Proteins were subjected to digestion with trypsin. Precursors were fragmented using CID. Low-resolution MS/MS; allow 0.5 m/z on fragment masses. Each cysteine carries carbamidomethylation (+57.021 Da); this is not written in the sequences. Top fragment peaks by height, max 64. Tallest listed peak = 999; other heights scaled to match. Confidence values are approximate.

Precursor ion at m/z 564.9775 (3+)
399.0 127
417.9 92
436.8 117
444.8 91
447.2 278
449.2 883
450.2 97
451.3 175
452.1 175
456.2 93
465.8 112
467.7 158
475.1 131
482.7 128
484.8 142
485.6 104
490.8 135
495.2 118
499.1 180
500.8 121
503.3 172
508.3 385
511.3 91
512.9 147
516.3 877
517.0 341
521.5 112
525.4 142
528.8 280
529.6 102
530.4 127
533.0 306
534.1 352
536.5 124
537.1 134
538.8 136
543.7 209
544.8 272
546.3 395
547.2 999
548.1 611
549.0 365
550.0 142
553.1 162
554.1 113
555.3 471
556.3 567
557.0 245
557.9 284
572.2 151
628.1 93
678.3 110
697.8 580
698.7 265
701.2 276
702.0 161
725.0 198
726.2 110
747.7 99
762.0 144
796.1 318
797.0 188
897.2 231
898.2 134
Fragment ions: y5+ at 572.2; y6+ at 701.2; y8+ at 897.2; y8++ at 449.2; y9++ at 484.8; y13++ at 697.8; y14++ at 762.0; y14+++ at 508.3; b8+ at 796.1; b9++ at 447.2; b15+++ at 516.3; y6+ M+1 at 702.0; b8+ M+1 at 797.0; y8+ M+1 at 898.2
Putative peptide: AVKPEEAAPVEAEKPK
Posterior probability: 0.99
Close rivals: none found
Modified residues: none
Backbone bonds with an ion: 8 of 15
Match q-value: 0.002
Observed mass: 1691.911 Da
Termini: one end was not made by the enzyme